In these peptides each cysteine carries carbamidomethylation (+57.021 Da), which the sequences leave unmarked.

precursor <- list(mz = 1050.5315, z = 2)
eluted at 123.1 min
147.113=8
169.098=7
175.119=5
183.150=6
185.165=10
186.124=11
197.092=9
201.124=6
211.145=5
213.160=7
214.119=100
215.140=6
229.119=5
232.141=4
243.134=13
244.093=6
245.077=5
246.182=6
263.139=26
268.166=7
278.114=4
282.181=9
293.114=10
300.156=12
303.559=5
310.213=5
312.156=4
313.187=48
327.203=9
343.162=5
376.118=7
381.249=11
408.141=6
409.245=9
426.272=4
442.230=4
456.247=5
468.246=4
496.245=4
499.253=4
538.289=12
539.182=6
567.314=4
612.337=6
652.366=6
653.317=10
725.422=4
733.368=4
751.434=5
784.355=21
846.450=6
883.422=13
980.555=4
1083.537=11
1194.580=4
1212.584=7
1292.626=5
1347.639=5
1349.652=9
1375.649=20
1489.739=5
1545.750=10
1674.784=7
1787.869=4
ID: VNVIEGIYESLVMDEYVK 99%
Mods: none | Molecular formula: C95H150N20O31S | Theoretical neutral mass: 2099.0497 Da | Precursor error: -0.6 ppm | Intensity explained: 75% | Bonds covered: 15 of 17 | Neutral mass: 2099.048 Da | Stretches of unproven order: V1-N2, S10-L11
Ions assigned: y1 = 147.113, y2 = 246.182, y3 = 409.245, y4 = 538.289, y5 = 653.317, y6 = 784.355, y7 = 883.422, y9 = 1083.537, y10 = 1212.584, y11 = 1375.649, y13 = 1545.750, y14 = 1674.784, y15 = 1787.869, b2 = 214.119, b3 = 313.187, b4 = 426.272, b6 = 612.337, b7 = 725.422, y10-H2O = 1194.580, b2-NH3 = 197.092, a2 = 186.124, internal VI-CO = 185.165, internal SL = 201.124, internal VI = 213.160, internal IE-CO = 215.140, internal IE = 243.134, internal DE = 245.077, internal YV = 263.139, internal YE = 293.114, internal IEG = 300.156, internal NVI = 327.203, internal MDE = 376.118, internal DEY = 408.141, internal NVIE = 456.247, internal MDEY = 539.182

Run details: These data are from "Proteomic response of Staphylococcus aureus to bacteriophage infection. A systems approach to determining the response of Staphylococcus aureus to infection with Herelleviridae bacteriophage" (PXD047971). The sample was taken from Staphylococcus aureus. Experimental condition: strain: SA191REV (sequence type 239); material: cells; medium: LB. Digestion protease: trypsin. The mass spectrometer was Q Exactive HF.